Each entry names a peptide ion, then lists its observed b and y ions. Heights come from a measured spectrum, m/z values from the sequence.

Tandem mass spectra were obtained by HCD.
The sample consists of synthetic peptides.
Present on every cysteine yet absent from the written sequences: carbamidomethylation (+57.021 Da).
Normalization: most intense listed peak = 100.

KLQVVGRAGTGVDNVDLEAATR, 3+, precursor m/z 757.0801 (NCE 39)
175.119 80 y(1)
242.186 19 b(2)
276.167 12 y(2)
347.204 12 y(3)
370.245 13 b(3)
418.241 56 y(4)
469.313 8 b(4)
547.283 24 y(5)
568.382 3 b(5)
641.367 5 b(13)++
660.367 100 y(6)
698.389 8 b(14)++
775.394 56 y(7)
805.436 4 b(16)++
851.429 13 y(17)++
874.463 16 y(8)
900.964 23 y(18)++
950.498 24 y(19)++
988.506 36 y(9)
997.537 5 b(20)++
1014.527 36 y(20)++
1071.069 24 y(21)++
1103.533 13 y(10)
1259.623 5 y(12)
1281.727 3 b(13)

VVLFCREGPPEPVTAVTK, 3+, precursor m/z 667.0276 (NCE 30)
147.113 13 y(1)
199.144 36 b(2)
248.160 8 y(2)
312.228 4 b(3)
347.229 4 y(3)
358.221 7 y(7)++
519.314 4 y(5)
519.795 7 y(10)++
715.435 21 y(7)
770.893 21 y(14)++
844.427 44 y(15)++
900.969 100 y(16)++
941.530 9 y(9)
950.503 11 y(17)++
961.492 8 b(8)

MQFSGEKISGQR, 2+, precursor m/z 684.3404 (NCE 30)
175.119 30 y(1)
260.106 94 b(2)
360.199 9 y(3)
407.175 15 b(3)
447.231 30 y(4)
481.257 13 y(9)++
494.207 6 b(4)
554.791 61 y(10)++
560.315 24 y(5)
618.820 22 y(11)++
688.410 31 y(6)
817.453 8 y(7)
874.474 38 y(8)
961.506 60 y(9)
1108.575 100 y(10)

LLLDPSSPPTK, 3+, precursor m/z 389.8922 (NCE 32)
147.113 57 y(1)
221.637 17 y(4)++
227.175 55 b(2)
248.160 9 y(2)
340.259 3 b(3)
345.213 35 y(3)
357.195 3 y(7)++
442.266 100 y(4)
455.286 6 b(4)
529.298 35 y(5)
616.330 9 y(6)
713.383 11 y(7)
828.410 3 y(8)

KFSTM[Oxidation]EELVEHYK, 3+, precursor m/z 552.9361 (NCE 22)
147.113 14 y(1)
276.171 6 b(2)
288.642 3 y(4)++
306.147 4 b(5)++
310.176 12 y(2)
338.177 13 y(5)++
363.203 3 b(3)
370.668 11 b(6)++
394.719 23 y(6)++
435.189 29 b(7)++
447.235 8 y(3)
459.240 8 y(7)++
464.250 4 b(4)
491.731 12 b(8)++
523.761 4 y(8)++
541.265 19 b(9)++
576.278 40 y(4)
597.279 2 y(9)++
611.286 9 b(5)
647.803 4 y(10)++
674.316 17 b(11)++
675.346 68 y(5)
691.319 31 y(11)++
740.328 23 b(6)
755.848 11 b(12)++
764.853 100 y(12)++
788.430 39 y(6)
869.371 35 b(7)
917.473 9 y(7)
982.455 21 b(8)
1046.515 6 y(8)
1210.566 3 b(10)